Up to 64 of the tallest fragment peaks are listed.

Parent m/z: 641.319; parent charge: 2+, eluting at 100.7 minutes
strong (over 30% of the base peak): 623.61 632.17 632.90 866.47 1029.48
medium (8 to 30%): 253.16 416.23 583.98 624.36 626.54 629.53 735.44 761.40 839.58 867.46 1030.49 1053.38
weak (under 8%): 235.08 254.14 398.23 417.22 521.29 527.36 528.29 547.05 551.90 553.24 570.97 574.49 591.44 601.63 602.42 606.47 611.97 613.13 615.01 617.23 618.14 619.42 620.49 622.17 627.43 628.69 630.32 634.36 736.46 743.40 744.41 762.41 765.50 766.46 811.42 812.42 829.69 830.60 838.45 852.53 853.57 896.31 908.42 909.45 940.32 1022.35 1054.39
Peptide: DHYMTLFNLK 99%
Elemental formula: C59H88N14O16S | Calculated mass: 1280.6223 Da | Backbone bonds with an ion: 8 of 9 | Measured neutral mass: 1280.623 Da
Assigned peaks: y(4) 521.29, y(5) 634.36, y(6) 735.44, y(7) 866.47, y(8) 1029.48, y(9)(2+) 583.98, b(2) 253.16, b(3) 416.23, b(4) 547.05, b(6) 761.40, b(7) 908.42, b(8) 1022.35, b(2)-H2O 235.08, b(3)-H2O 398.23, b(6)-H2O 743.40, p-H2O(2+) 632.17, b(3) iso1 417.22, y(6) iso1 736.46, y(7) iso1 867.46, b(7) iso1 909.45, y(8) iso1 1030.49

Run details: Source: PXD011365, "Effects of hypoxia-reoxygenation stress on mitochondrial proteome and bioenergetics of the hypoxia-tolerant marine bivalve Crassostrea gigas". The sample analysed here came from Magallana gigas. Experimental condition: material: gill mitochondria; extract: phosphoprotein-enriched mitochondrial proteins. Proteolysis was carried out with trypsin. Which fragmentation method? CID. Fragment m/z values are accurate only to about 0.5.